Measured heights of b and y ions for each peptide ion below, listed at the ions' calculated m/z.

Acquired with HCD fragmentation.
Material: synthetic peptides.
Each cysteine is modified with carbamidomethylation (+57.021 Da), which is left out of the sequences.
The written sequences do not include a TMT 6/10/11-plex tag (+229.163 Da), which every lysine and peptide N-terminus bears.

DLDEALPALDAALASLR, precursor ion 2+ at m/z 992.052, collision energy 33
mass=175.119, height=1904 (y1)
mass=345.197, height=4285 (b1)
mass=446.272, height=476 (y4)
mass=458.281, height=2380 (b2)
mass=573.308, height=7144 (b3)
mass=630.393, height=476 (y6)
mass=641.380, height=476 (y13(2+))
mass=701.430, height=7144 (y7)
mass=773.388, height=7617 (b5)
mass=816.457, height=952 (y8)
mass=886.472, height=10000 (b6)
mass=983.525, height=1904 (b7)
mass=1000.579, height=476 (y10)
mass=1054.562, height=476 (b8)
mass=1097.631, height=9521 (y11)
mass=1167.646, height=476 (b9)
mass=1210.715, height=1428 (y12)
mass=1281.753, height=1904 (y13)
mass=1282.673, height=1904 (b10)
mass=1410.795, height=2856 (y14)
mass=1525.822, height=952 (y15)
mass=1638.906, height=476 (y16)

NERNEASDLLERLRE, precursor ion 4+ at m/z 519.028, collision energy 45
mass=148.060, height=200 (y1)
mass=287.177, height=1300 (y4(2+))
mass=304.162, height=400 (y2)
mass=315.182, height=1000 (b3(2+))
mass=344.213, height=1600 (b1)
mass=351.698, height=200 (y5(2+))
mass=372.204, height=700 (b4(2+))
mass=408.240, height=300 (y6(2+))
mass=417.246, height=900 (y3)
mass=436.725, height=1801 (b5(2+))
mass=464.782, height=3601 (y7(2+))
mass=472.243, height=900 (b6(2+))
mass=473.256, height=1500 (b2)
mass=515.759, height=800 (b7(2+))
mass=522.296, height=400 (y8(2+))
mass=534.285, height=200 (y13(3+))
mass=552.955, height=100 (b12(3+))
mass=565.812, height=700 (y9(2+))
mass=573.273, height=10000 (b8(2+))
mass=590.650, height=200 (b13(3+))
mass=601.330, height=900 (y10(2+))
mass=629.357, height=200 (b3)
mass=629.815, height=700 (b9(2+))
mass=665.852, height=200 (y11(2+))
mass=686.357, height=700 (b10(2+))
mass=722.873, height=200 (y12(2+))
mass=1145.538, height=100 (b8)

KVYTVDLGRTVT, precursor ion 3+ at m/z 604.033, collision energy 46
mass=120.066, height=300 (y1)
mass=219.134, height=300 (y2)
mass=294.218, height=2600 (b1(2+))
mass=343.752, height=1899 (b2(2+))
mass=425.284, height=2300 (b3(2+))
mass=475.807, height=2700 (b4(2+))
mass=525.342, height=1100 (b5(2+))
mass=533.304, height=600 (y5)
mass=582.855, height=10000 (b6(2+))
mass=587.428, height=1400 (b1)
mass=639.397, height=800 (b7(2+))
mass=646.388, height=6099 (y6)
mass=667.908, height=800 (b8(2+))
mass=686.497, height=400 (b2)
mass=761.415, height=1000 (y7)
mass=796.482, height=300 (b10(2+))
mass=849.560, height=500 (b3)
mass=860.484, height=700 (y8)
mass=950.608, height=500 (b4)
mass=961.531, height=800 (y9)
mass=1124.595, height=600 (y10)
mass=1164.703, height=800 (b6)
mass=1223.663, height=600 (y11)

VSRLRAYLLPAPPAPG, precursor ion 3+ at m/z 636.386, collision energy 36
mass=173.092, height=10000 (y2)
mass=244.129, height=100 (y3)
mass=329.239, height=200 (b1)
mass=341.182, height=200 (y4)
mass=438.235, height=2200 (y5)
mass=538.332, height=100 (b7(2+))
mass=572.372, height=200 (b3)
mass=594.874, height=500 (b8(2+))
mass=651.416, height=2500 (b9(2+))
mass=699.943, height=1700 (b10(2+))
mass=735.461, height=8599 (b11(2+))
mass=783.988, height=800 (b12(2+))
mass=832.514, height=1200 (b13(2+))
mass=868.033, height=2700 (b14(2+))

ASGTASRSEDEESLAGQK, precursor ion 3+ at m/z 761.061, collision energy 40
mass=301.207, height=7900 (b1)
mass=376.276, height=1000 (y1)
mass=388.239, height=3601 (b2)
mass=445.261, height=3000 (b3)
mass=546.308, height=7700 (b4)
mass=561.356, height=1400 (y3)
mass=617.346, height=10000 (b5)
mass=632.393, height=1100 (y4)
mass=704.378, height=8101 (b6)
mass=745.477, height=400 (y5)
mass=832.509, height=1400 (y6)
mass=832.918, height=1400 (y13(2+))
mass=868.437, height=1600 (y14(2+))
mass=918.960, height=600 (y15(2+))
mass=947.471, height=1200 (y16(2+))
mass=961.552, height=800 (y7)
mass=990.987, height=3000 (y17(2+))
mass=1090.594, height=2100 (y8)
mass=1205.621, height=600 (y9)
mass=1334.664, height=400 (y10)
mass=1421.696, height=300 (y11)
mass=1577.797, height=1600 (y12)
mass=1664.829, height=1801 (y13)
mass=1735.866, height=900 (y14)

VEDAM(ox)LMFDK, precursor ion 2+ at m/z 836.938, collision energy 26
mass=329.239, height=2600 (b1)
mass=376.276, height=10000 (y1)
mass=458.281, height=1801 (b2)
mass=491.303, height=1100 (y2)
mass=573.308, height=7900 (b3)
mass=638.371, height=1700 (y3)
mass=644.345, height=1600 (b4)
mass=769.412, height=2000 (y4)
mass=882.496, height=1300 (y5)
mass=904.465, height=1200 (b6)
mass=1029.531, height=500 (y6)
mass=1035.505, height=1100 (b7)
mass=1100.568, height=3401 (y7)
mass=1182.574, height=600 (b8)
mass=1215.595, height=1000 (y8)
mass=1297.601, height=4299 (b9)
mass=1344.638, height=1500 (y9)

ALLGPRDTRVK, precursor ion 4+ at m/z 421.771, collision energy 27
mass=366.750, height=10000 (y4(2+))
mass=376.276, height=300 (y1)
mass=403.914, height=300 (b9(3+))
mass=414.291, height=400 (b2)
mass=475.344, height=200 (y2)
mass=476.793, height=5298 (b7(2+))

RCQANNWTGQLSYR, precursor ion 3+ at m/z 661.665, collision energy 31
mass=175.119, height=4900 (y1)
mass=193.639, height=300 (b1(2+))
mass=273.655, height=500 (b2(2+))
mass=337.684, height=800 (b3(2+))
mass=338.182, height=700 (y2)
mass=373.202, height=400 (b4(2+))
mass=386.271, height=200 (b1)
mass=425.214, height=1500 (y3)
mass=430.224, height=1600 (b5(2+))
mass=487.245, height=5698 (b6(2+))
mass=538.298, height=1500 (y4)
mass=546.302, height=300 (b2)
mass=580.285, height=3999 (b7(2+))
mass=630.809, height=2700 (b8(2+))
mass=659.320, height=1200 (b9(2+))
mass=666.357, height=700 (y5)
mass=723.378, height=10000 (y6)
mass=779.891, height=1801 (b11(2+))
mass=823.407, height=2900 (b12(2+))
mass=824.426, height=8599 (y7)
mass=859.441, height=1200 (b5)
mass=904.939, height=2200 (b13(2+))
mass=973.484, height=1600 (b6)
mass=1010.505, height=2500 (y8)
mass=1124.548, height=1400 (y9)
mass=1238.591, height=500 (y10)

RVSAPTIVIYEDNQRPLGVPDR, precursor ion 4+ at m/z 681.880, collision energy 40
mass=175.119, height=10000 (y1)
mass=193.639, height=200 (b1(2+))
mass=286.690, height=800 (b3(2+))
mass=322.208, height=1000 (b4(2+))
mass=370.734, height=1500 (b5(2+))
mass=386.271, height=600 (b1)
mass=387.199, height=2500 (y3)
mass=421.258, height=5601 (b6(2+))
mass=477.800, height=6699 (b7(2+))
mass=519.296, height=400 (y9(2+))
mass=527.335, height=5200 (b8(2+))
mass=543.289, height=1100 (y5)
mass=572.372, height=500 (b3)
mass=576.318, height=6201 (y10(2+))
mass=583.877, height=1200 (b9(2+))
mass=633.831, height=2200 (y11(2+))
mass=643.409, height=1200 (b4)
mass=656.373, height=800 (y6)
mass=665.408, height=500 (b10(2+))
mass=698.352, height=2200 (y12(2+))
mass=729.930, height=700 (b11(2+))
mass=753.425, height=6099 (y7)
mass=779.884, height=7300 (y13(2+))
mass=787.443, height=1200 (b12(2+))
mass=836.426, height=6001 (y14(2+))
mass=841.509, height=4600 (b6)
mass=885.960, height=3601 (y15(2+))
mass=908.494, height=500 (b14(2+))
mass=942.502, height=1700 (y16(2+))
mass=954.593, height=2600 (b7)
mass=993.026, height=700 (y17(2+))
mass=1041.553, height=700 (y18(2+))
mass=1053.662, height=2000 (b8)